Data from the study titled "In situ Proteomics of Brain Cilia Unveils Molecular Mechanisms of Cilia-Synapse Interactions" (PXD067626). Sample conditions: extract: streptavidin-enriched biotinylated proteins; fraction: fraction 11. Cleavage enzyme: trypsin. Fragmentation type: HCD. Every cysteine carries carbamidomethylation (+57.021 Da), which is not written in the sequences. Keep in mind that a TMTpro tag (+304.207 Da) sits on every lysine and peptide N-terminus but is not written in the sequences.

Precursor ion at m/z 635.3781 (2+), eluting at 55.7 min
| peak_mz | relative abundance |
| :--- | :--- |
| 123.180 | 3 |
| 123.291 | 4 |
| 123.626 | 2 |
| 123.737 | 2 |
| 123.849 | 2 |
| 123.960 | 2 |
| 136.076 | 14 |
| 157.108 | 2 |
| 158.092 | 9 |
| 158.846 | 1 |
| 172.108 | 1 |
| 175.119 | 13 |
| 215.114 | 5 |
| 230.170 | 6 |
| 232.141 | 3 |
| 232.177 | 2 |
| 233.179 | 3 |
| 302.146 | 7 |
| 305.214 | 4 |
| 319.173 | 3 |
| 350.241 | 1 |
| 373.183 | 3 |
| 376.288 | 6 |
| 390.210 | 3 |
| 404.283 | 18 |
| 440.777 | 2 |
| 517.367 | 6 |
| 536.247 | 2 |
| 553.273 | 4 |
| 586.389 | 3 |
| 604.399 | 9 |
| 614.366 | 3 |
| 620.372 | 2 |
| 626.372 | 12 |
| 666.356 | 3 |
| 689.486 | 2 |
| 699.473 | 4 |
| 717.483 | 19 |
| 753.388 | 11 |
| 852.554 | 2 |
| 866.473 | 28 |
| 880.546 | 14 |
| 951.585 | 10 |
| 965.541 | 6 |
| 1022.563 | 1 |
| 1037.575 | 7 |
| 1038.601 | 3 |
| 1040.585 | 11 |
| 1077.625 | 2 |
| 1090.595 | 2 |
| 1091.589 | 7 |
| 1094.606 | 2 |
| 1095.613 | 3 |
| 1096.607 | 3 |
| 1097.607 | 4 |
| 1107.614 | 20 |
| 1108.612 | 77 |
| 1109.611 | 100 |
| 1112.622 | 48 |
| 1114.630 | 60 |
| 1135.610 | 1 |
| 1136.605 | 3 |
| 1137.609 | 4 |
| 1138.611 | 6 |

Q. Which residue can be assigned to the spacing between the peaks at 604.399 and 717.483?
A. The distance between the peaks is 113.084, which fits the residue mass of leucine or isoleucine (L/I), 113.084.

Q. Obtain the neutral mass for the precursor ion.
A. Applying (m/z − 1.00728) × 2 yields 1268.742 Da.

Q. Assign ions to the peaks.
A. 175.12 y1+ +R; 232.14 y2+ +G; 319.17 y3+ +S; 390.21 y4+ +A; 553.27 y5+ +Y; 666.36 y6+ +L; 753.39 y7+ +S; 866.47 y8+ +L; 404.28 b1+ +V; 517.37 b2+ +L; 604.40 b3+ +S; 717.48 b4+ +L; 880.55 b5+ +Y; 951.59 b6+ +A; 157.11 y1-H2O+; 158.09 y1-NH3+; 215.11 y2-NH3+; 302.15 y3-NH3+; 373.18 y4-NH3+; 536.25 y5-NH3+; 586.39 b3-H2O+; 699.47 b4-H2O+; 1077.63 b8-H2O+; 376.29 a1+; 689.49 a4+; 852.55 a5+; 626.37 p-H2O++; 136.08 Y immonium; 305.21 intact tag

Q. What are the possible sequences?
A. VLSLYASGR - near certain

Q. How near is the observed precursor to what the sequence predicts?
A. The calculated m/z is 635.3779, so the error is +0.3 ppm.

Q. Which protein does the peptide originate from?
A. Actin, cytoplasmic 2 (Actg1, P63260), residues 139 to 147 (not unique: other genes encoding it, 7).